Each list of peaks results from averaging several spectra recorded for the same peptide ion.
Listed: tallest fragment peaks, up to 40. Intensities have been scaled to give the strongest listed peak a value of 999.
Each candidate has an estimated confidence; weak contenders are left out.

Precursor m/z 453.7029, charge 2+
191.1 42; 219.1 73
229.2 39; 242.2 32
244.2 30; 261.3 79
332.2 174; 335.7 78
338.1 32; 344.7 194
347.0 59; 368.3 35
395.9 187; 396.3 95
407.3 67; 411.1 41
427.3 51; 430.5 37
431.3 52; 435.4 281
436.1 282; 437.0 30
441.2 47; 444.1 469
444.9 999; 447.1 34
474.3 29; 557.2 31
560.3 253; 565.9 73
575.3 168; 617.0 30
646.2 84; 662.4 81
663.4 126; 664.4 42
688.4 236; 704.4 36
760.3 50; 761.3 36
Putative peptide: DCQDIANK, 99%
PTMs: none
Chemical formula: C35H59N11O15S
Monoisotopic mass: 905.3913 Da
Matched intensity: 54%
Bonds covered: 6 of 7
Organism: Rattus norvegicus
Annotation: a2 191.1, b2 219.1, y2-NH3 244.2, y2 261.3, y3 332.2, y6(2+) 344.7, b3 347.0, y7(2+) 396.3, y4-H2O 427.3, prec-H2O(2+) 444.9, b5-H2O 557.2, y5 560.3, b5 575.3, b6 646.2, y6 688.4, b7 760.3

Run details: The specimen is from Rattus norvegicus. For these spectra the fragmentation method was CID. The fragment scans are low resolution (about ±0.5 m/z).